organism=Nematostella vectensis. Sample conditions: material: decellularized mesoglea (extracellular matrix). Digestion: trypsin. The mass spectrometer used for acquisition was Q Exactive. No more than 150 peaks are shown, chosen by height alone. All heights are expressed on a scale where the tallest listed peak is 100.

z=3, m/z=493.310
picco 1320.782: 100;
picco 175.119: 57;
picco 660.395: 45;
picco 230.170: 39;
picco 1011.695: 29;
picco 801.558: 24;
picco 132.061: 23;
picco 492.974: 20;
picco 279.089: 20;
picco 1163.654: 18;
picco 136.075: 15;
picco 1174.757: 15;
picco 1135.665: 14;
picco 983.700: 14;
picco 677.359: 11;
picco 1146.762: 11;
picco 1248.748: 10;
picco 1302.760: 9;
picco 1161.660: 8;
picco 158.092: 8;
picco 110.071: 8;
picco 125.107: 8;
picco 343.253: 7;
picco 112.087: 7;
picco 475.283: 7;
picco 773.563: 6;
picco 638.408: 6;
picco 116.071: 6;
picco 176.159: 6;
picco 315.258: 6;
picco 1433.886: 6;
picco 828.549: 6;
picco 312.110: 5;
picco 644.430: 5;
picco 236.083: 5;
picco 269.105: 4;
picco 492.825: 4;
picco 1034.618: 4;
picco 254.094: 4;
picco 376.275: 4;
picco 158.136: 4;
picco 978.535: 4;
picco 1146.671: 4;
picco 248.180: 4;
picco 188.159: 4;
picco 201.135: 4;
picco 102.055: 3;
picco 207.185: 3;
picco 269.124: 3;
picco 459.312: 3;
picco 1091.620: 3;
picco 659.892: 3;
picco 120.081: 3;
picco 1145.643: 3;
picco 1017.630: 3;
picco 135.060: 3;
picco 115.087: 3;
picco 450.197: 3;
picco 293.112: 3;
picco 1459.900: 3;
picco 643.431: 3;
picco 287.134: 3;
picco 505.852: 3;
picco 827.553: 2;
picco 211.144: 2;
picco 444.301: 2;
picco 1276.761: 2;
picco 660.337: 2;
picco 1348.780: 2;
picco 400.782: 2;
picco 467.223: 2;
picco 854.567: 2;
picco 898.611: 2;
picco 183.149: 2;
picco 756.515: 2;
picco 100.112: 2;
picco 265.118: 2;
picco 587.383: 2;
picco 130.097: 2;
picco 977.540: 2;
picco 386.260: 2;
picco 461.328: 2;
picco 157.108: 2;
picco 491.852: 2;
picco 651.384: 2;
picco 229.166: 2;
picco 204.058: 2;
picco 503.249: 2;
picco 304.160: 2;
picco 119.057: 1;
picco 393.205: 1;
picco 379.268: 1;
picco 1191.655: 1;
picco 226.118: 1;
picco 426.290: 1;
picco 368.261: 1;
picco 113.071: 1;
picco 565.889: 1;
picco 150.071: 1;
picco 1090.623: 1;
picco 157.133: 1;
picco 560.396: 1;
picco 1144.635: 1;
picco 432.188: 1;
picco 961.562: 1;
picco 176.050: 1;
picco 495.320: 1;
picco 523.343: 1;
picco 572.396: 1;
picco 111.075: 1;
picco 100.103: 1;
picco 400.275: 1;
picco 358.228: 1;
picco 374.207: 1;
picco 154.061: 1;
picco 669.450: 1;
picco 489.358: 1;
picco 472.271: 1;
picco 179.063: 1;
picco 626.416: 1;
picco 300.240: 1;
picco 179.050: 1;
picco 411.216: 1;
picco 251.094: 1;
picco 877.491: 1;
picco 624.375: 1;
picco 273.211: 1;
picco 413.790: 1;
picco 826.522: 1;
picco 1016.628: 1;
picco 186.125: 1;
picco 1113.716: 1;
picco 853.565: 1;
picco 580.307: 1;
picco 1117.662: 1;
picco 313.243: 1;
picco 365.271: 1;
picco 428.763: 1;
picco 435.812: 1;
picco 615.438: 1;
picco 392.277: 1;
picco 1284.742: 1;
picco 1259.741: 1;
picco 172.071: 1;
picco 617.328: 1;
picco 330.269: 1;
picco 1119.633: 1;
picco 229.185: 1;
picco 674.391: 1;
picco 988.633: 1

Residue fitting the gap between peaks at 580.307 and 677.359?
The residue matching the gap of 97.052 is proline (P), residue mass 97.053.

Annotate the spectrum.
102.055 is imm(E), 112.087 is imm(R-NH3), 136.075 is imm(Y), 157.108 is y1-H2O, 158.092 is y1-NH3, 175.119 is y1, 230.170 is whole tag, 287.134 is y2-NH3, 304.160 is y2, 315.258 is a1, 343.253 is b1, 374.207 is int(PLY), 392.277 is b3-H2O^2, 426.290 is b2-H2O, 444.301 is b2, 450.197 is y3-NH3, 467.223 is y3, 503.249 is int(PLYE), 580.307 is y4, 660.337 is y5-NH3, 669.450 is int(TK[TMT6plex]PL), 677.359 is y5, 773.563 is a3, 801.558 is b3, 898.611 is b4, 983.700 is a5, 1011.695 is b5, 1034.618 is y6, 1117.662 is y7-H2O, 1135.665 is y7, 1146.762 is a6, 1174.757 is b6

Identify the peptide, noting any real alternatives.
[TMT6plex]-ITK[TMT6plex]PLYER [confident, 99%]

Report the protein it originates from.
G-protein coupled receptors family 3 profile domain-containing protein (NEMVEDRAFT_v1g200922, A7RR90), residues 374 to 381.

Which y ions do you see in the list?
y1, y2, y3, y4, y5, y6 and y7.

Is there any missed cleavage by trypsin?
Count: 0.